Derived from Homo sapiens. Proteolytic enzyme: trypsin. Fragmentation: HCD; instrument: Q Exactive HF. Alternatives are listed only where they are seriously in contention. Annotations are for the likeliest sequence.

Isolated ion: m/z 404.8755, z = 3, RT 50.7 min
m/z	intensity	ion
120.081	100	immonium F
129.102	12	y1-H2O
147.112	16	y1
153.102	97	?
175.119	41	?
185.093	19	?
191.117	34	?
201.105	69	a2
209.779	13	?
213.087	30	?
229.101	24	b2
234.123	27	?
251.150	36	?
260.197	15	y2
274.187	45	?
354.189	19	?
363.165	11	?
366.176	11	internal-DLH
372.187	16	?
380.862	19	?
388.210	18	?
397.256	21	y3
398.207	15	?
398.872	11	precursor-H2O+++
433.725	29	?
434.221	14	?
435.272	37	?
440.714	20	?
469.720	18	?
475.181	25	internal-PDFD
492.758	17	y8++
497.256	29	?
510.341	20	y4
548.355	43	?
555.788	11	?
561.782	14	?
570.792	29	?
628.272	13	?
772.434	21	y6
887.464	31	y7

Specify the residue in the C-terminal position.
Lysine, written K.

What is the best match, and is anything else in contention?
PMPDFDLHLK - 99%